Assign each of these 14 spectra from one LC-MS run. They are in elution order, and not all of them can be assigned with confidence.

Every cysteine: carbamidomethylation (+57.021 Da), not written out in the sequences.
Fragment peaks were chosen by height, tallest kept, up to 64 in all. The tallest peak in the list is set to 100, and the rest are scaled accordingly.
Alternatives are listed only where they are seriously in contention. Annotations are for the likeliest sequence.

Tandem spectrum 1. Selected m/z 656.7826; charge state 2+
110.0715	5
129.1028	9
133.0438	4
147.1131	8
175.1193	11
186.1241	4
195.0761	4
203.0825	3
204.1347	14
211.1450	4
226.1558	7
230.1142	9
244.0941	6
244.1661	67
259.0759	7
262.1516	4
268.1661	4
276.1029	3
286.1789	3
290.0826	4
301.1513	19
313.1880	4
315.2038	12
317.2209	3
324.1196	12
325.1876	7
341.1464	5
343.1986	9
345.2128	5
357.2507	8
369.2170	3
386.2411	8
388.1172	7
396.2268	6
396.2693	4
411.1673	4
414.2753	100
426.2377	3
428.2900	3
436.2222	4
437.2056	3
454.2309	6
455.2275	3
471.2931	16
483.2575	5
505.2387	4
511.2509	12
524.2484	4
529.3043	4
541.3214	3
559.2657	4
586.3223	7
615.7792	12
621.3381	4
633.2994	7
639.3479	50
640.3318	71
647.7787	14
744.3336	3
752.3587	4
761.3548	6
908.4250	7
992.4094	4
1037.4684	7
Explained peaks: 175.1193 y1, 259.0759 b2-NH3, 262.1516 y2, 276.1029 b2, 341.1464 b3-CH4SO, 388.1172 b3-NH3, 505.2387 y4, 633.2994 y5, 647.7787 p-H2O^2, 744.3336 y6-NH3, 761.3548 y6, 908.4250 y7, 1037.4684 y8
Best hit: QM(ox)EFQQNESR
Confidence: fairly confident

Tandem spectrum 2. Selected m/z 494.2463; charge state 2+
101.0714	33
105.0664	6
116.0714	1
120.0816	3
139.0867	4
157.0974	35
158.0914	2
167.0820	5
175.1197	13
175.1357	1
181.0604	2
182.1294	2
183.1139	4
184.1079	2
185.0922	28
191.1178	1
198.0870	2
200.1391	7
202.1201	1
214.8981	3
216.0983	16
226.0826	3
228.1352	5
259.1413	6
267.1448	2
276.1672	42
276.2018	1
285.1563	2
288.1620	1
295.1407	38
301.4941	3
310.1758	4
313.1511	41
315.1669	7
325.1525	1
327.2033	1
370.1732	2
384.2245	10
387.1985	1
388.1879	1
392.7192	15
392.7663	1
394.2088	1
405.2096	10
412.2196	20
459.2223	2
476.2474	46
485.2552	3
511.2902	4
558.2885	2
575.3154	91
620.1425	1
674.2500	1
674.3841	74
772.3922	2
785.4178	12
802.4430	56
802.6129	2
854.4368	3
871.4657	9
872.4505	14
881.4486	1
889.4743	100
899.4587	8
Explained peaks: nothing assigned
Best hit: unassigned

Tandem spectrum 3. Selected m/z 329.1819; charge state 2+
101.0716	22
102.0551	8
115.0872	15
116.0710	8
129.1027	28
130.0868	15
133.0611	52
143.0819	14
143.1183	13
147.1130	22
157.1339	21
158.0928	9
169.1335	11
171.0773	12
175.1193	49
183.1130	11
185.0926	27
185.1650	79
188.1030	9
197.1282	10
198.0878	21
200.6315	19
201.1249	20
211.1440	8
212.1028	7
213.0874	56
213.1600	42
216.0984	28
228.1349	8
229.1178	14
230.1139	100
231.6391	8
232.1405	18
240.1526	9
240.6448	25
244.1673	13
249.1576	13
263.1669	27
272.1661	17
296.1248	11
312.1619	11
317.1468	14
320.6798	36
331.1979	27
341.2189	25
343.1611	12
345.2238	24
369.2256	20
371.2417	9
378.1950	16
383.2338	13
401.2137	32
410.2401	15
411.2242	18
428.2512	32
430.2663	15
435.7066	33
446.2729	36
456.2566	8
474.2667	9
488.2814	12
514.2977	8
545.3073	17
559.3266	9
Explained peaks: nothing assigned
Best hit: no confident match

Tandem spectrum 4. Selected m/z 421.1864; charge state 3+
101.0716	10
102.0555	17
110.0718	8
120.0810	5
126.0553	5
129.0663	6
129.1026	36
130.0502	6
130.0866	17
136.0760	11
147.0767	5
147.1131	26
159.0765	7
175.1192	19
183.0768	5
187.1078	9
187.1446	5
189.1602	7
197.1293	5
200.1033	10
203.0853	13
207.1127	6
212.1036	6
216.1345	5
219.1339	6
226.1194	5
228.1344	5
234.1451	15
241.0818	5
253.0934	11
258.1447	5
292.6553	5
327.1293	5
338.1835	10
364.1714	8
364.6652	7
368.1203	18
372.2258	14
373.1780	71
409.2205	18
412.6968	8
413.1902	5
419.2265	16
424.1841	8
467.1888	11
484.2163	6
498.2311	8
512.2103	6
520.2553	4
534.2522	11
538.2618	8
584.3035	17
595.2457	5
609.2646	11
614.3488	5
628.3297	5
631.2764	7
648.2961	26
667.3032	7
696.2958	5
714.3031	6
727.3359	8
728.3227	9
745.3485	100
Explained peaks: 101.0716 Q immonium, 102.0555 E immonium, 110.0718 H immonium, 136.0760 Y immonium, 175.1192 y1, 253.0934 b2, 338.1835 y2, 368.1203 b3, 409.2205 y3, 467.1888 b4, 520.2553 y4-H2O, 538.2618 y4, 595.2457 b5, 631.2764 p^2, 667.3032 y5
Best hit: DHDVQEEAYR
Confidence: confident

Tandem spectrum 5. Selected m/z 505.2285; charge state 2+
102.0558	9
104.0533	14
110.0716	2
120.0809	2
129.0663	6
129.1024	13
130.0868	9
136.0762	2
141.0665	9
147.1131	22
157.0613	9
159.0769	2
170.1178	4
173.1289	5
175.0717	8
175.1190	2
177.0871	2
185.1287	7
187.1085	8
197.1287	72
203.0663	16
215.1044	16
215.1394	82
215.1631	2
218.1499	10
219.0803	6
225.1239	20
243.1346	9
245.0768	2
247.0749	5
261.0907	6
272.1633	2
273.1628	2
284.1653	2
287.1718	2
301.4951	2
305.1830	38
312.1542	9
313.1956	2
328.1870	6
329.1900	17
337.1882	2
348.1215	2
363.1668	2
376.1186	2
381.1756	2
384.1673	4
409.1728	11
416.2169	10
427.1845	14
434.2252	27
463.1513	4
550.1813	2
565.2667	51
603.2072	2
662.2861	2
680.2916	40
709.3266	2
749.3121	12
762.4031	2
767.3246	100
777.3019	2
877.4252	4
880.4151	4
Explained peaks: 102.0558 a1, 104.0533 M immonium, 129.1024 y1-H2O, 130.0868 y1-NH3, 141.0665 int. SA-H2O, 147.1131 y1, 159.0769 int. SA, 175.0717 int. SD-CO, 203.0663 int. SD, 215.1394 a2, 218.1499 y2, 219.0803 int. DM-CO, 225.1239 b2-H2O, 243.1346 b2, 247.0749 int. DM, 261.0907 int. ME, 287.1718 y3-H2O, 305.1830 y3, 312.1542 b3-H2O, 348.1215 int. MES, 376.1186 int. DME, 384.1673 y7^2, 416.2169 y4-H2O, 427.1845 b4-H2O, 434.2252 y4, 463.1513 int. SDME, 565.2667 y5, 662.2861 y6-H2O, 680.2916 y6, 749.3121 y7-H2O, 767.3246 y7, 880.4151 y8
Best hit: ELSDMESAK
Confidence: confident

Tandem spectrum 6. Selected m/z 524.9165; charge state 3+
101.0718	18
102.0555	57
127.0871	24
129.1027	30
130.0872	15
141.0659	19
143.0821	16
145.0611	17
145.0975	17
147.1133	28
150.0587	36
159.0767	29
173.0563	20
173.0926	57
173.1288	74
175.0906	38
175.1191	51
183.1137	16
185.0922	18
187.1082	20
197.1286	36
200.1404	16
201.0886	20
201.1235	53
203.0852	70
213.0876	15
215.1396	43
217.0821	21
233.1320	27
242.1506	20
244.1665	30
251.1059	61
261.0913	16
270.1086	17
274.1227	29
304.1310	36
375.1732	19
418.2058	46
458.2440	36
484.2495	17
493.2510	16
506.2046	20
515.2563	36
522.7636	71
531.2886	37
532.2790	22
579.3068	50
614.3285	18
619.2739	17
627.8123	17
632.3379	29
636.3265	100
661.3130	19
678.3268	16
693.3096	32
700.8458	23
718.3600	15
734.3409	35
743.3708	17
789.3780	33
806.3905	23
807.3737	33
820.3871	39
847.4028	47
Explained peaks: 102.0555 E immonium, 145.0611 a2, 173.0563 b2, 175.1191 y1, 458.2440 y7^2, 522.7636 y8^2, 531.2886 y4, 579.3068 y9^2, 627.8123 y10-NH3^2, 636.3265 y10^2, 700.8458 y11^2
Best hit: DGENLENNRENLR
Confidence: confident

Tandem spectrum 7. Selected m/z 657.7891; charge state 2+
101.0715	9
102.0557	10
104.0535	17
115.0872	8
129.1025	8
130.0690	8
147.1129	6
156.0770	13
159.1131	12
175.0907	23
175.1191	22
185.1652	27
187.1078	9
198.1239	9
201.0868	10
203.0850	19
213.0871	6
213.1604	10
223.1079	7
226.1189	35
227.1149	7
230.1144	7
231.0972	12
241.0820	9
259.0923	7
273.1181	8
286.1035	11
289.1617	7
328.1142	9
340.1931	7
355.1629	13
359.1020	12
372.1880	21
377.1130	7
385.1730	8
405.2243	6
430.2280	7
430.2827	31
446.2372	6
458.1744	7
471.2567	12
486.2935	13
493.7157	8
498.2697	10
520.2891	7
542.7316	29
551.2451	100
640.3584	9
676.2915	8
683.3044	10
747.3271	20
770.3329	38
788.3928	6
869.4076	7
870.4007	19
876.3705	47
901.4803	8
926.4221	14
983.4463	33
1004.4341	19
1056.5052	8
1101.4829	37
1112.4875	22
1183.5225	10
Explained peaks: 102.0557 E immonium, 104.0535 M immonium, 175.0907 a2, 175.1191 y1, 203.0850 b2, 683.3044 y5, 770.3329 y6, 869.4076 y7, 926.4221 y8, 983.4463 y9, 1112.4875 y10, 1183.5225 y11
Best hit: MAEGGVSSEEYR
Confidence: fairly confident

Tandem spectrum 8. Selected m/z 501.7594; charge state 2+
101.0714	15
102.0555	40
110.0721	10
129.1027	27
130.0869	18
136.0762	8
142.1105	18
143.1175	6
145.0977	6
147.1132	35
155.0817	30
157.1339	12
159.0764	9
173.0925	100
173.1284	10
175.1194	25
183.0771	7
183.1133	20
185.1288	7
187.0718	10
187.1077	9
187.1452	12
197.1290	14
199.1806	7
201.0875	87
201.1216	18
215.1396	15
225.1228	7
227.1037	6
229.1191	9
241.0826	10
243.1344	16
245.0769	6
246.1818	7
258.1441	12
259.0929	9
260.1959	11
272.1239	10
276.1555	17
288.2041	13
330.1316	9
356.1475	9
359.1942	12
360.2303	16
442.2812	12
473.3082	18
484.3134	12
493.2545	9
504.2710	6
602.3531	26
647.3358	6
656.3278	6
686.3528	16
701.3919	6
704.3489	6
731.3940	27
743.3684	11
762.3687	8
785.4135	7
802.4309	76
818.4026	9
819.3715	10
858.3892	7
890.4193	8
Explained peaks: 102.0555 E immonium, 129.1027 y1-H2O, 130.0869 y1-NH3, 147.1132 y1, 173.0925 a2, 183.0771 b2-H2O, 201.0875 b2, 215.1396 int. EI-CO, 225.1228 int. EI-H2O, 241.0826 int. EE-H2O, 243.1344 int. EI, 246.1818 y2, 259.0929 int. EE, 272.1239 b3, 330.1316 int. EAE, 473.3082 y4, 602.3531 y5, 731.3940 y6, 785.4135 y7-NH3, 802.4309 y7
Best hit: AEAEEINVK
Confidence: confident

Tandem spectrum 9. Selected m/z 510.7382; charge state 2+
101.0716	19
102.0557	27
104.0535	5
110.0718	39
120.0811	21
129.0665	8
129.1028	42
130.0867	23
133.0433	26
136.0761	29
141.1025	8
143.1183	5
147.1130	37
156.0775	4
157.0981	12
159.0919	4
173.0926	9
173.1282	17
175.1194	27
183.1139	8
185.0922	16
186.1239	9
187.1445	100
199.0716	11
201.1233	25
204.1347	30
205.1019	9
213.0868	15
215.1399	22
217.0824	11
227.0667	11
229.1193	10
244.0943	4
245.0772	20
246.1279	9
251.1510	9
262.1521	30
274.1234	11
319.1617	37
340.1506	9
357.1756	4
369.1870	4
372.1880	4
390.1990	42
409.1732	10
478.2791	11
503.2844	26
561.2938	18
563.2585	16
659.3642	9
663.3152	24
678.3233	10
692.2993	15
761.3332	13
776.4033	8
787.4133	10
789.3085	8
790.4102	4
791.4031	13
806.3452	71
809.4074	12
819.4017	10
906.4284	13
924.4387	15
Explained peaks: 102.0557 a1, 129.1028 y1-H2O, 130.0867 y1-NH3, 133.0433 C(cam) immonium, 147.1130 y1, 186.1239 y2-H2O, 204.1347 y2, 217.0824 a2, 227.0667 b2-H2O, 244.0943 int. ADG, 245.0772 b2, 319.1617 y3, 340.1506 b3-H2O, 357.1756 int. IADG, 372.1880 y4-H2O, 390.1990 y4, 503.2844 y5, 663.3152 y6, 776.4033 y7
Best hit: EDLCIADGK
Confidence: confident

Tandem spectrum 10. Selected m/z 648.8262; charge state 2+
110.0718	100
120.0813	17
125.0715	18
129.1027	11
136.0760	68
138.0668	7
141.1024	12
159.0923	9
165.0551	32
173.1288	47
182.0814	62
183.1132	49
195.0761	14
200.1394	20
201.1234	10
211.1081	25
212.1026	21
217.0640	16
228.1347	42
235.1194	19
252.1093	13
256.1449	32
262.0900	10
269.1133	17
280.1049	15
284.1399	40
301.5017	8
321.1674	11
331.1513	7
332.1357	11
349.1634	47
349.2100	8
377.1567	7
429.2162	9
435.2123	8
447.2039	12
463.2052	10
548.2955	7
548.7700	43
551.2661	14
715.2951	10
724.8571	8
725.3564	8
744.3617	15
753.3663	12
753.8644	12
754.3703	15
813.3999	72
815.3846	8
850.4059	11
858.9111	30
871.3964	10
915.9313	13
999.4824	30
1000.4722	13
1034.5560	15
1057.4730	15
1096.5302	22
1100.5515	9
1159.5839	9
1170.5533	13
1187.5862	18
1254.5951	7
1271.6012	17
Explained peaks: 129.1027 y1-H2O, 136.0760 Y immonium, 159.0923 W immonium, 173.1288 a2, 183.1132 b2-H2O, 201.1234 b2, 349.2100 y3, 447.2039 y4-NH3, 548.7700 y9^2, 551.2661 y5, 813.3999 y7, 999.4824 y8, 1096.5302 y9
Best hit: SIPWYVSDTTK
Confidence: fairly confident

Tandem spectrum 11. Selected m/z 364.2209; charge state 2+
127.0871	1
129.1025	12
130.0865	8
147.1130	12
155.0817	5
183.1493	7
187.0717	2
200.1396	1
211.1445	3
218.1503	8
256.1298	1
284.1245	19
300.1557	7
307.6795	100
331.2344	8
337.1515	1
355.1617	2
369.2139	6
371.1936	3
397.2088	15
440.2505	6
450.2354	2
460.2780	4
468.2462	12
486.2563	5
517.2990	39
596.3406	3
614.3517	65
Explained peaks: 127.0871 int. PG-CO, 129.1025 y1-H2O, 130.0865 y1-NH3, 147.1130 y1, 155.0817 int. PG, 183.1493 a2, 187.0717 int. GE, 200.1396 y2-H2O, 211.1445 b2, 218.1503 y2, 284.1245 int. PGE, 300.1557 int. GEL, 307.6795 y6^2, 331.2344 y3, 369.2139 a4, 371.1936 int. GELA, 397.2088 b4, 460.2780 y4, 468.2462 int. PGELA, 517.2990 y5, 596.3406 y6-H2O, 614.3517 y6
Best hit: LPGELAK
Confidence: fairly confident

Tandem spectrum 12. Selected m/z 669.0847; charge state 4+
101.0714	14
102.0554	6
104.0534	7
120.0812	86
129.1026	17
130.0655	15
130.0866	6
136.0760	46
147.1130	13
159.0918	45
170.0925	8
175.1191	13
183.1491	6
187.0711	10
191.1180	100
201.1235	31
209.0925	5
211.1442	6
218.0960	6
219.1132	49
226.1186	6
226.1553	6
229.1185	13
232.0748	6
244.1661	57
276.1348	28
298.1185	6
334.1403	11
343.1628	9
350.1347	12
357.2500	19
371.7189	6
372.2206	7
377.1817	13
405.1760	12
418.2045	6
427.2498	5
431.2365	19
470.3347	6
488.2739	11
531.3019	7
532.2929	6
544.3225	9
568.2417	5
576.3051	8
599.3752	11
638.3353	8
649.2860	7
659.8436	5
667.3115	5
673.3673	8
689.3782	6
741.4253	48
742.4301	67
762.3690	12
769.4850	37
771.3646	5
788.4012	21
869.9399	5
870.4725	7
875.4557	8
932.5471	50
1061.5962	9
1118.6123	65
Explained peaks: 101.0714 Q immonium, 102.0554 E immonium, 120.0812 F immonium, 136.0760 Y immonium, 175.1191 y1, 219.1132 b4-H2O^2, 226.1186 b2-NH3, 377.1817 b7-H2O^2, 431.2365 y3, 544.3225 y4, 673.3673 y5, 771.3646 b7, 788.4012 y6, 869.9399 b16^2
Best hit: NKPDSTQLILEHAGAYFDEIQQR
Confidence: leaning
Competing matches: NKPDSSQLILEHAGTFFDEIQQR, doubtful
The evidence is split between these peptides.

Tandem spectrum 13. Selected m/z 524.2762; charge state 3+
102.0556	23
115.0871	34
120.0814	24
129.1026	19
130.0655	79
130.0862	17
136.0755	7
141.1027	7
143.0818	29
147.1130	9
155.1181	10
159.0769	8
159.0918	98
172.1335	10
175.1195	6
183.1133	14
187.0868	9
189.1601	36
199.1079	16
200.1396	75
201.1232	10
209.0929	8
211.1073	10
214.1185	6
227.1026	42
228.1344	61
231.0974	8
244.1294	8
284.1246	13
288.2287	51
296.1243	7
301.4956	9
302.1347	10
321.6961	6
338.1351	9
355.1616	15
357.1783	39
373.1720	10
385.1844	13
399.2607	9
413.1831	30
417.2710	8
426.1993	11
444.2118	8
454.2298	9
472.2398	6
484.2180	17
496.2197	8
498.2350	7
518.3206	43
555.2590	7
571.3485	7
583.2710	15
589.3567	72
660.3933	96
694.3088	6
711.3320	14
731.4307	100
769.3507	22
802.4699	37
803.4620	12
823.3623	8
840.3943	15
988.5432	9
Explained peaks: 102.0556 E immonium, 129.1026 y1-H2O, 130.0862 y1-NH3, 147.1130 y1, 284.1246 b3-H2O, 302.1347 b3, 355.1616 b4-H2O, 373.1720 b4, 426.1993 b5-H2O, 444.2118 b5
Best hit: TAEAAPMDLNSPILK
Confidence: tentative
Competing matches: DGAWLPEAVNMLVR, doubtful
The evidence is split between these peptides.

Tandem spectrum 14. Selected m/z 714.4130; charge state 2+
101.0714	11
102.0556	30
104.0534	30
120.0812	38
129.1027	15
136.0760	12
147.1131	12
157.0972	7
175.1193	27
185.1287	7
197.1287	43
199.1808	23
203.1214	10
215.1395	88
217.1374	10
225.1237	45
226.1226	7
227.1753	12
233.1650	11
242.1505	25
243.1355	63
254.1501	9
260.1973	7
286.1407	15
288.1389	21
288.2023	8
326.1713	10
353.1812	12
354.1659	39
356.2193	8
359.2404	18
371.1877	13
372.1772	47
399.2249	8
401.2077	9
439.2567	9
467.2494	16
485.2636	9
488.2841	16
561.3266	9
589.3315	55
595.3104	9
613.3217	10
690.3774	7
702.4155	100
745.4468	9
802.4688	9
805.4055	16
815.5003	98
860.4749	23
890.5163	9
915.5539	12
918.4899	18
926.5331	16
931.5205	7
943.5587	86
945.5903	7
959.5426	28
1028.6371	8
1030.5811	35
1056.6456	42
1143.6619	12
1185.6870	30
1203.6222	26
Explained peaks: 101.0714 Q immonium, 102.0556 a1, 175.1193 y1, 185.1287 int. AI, 199.1808 int. IL-CO, 215.1395 a2, 225.1237 b2-H2O, 227.1753 int. IL, 242.1505 int. LQ, 243.1355 b2, 288.2023 y2, 354.1659 b3-H2O, 356.2193 int. LEL, 359.2404 y3, 372.1772 b3, 467.2494 b4-H2O, 485.2636 b4, 488.2841 y4, 589.3315 y5, 595.3104 b5-H2O, 613.3217 b5, 702.4155 y6, 815.5003 y7, 926.5331 y8-NH3, 943.5587 y8, 1056.6456 y9, 1185.6870 y10
Best hit: ELELQILTEAIR
Confidence: fairly confident

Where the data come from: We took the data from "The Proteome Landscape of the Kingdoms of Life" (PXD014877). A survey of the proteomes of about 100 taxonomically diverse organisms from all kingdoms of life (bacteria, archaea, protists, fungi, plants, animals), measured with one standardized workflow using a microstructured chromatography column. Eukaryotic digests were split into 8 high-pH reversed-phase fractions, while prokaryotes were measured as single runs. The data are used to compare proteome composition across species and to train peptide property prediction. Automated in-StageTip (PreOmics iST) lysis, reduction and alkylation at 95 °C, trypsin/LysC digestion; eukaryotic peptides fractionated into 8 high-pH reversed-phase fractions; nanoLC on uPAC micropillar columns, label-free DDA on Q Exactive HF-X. The sample was digested using trypsin. The spectra were recorded with HCD fragmentation.